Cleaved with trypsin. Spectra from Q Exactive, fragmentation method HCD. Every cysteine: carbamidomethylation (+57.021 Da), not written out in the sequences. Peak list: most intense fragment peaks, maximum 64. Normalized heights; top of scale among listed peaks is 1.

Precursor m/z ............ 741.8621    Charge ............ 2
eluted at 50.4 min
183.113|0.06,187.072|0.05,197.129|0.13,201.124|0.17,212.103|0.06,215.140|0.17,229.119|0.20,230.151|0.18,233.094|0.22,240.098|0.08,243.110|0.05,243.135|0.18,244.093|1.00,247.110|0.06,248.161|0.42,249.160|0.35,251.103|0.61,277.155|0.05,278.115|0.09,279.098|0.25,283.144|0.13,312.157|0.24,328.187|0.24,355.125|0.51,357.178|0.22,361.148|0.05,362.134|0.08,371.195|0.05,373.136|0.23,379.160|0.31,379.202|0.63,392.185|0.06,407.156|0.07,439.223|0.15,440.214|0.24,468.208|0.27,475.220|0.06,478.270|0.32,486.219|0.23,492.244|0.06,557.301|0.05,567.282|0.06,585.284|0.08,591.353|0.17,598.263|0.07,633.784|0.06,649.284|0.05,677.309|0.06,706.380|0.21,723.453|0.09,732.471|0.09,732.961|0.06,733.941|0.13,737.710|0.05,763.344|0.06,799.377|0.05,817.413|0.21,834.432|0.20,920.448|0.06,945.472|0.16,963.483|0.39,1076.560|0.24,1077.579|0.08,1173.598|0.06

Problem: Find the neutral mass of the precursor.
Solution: 1481.710 Da, from (m/z − 1.00728) × 2.

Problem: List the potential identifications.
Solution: GADYLEQDLVMTK 0.99

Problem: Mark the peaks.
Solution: {"b3": 244.093, "y3": 379.202, "int EQD-H2O": 355.125, "y2": 248.161, "y8": 963.483, "y4": 478.270, "a4": 379.160, "y9": 1076.560, "int DLV": 328.187, "int EQD": 373.136, "int LEQD": 486.219, "int QDL": 357.178, "y7-NH3": 817.413, "y6": 706.380, "y7": 834.432, "y2-H2O": 230.151, "y5": 591.353, "y8-H2O": 945.472, "b4": 407.156, "int DYL": 392.185, "int LEQ": 371.195, "b6": 649.284}

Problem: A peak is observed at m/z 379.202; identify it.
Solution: Ion: y3. m/z: 379.202. Corresponds to the last 3 residues (MTK), charge 1+.

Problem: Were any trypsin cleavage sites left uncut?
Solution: It has none.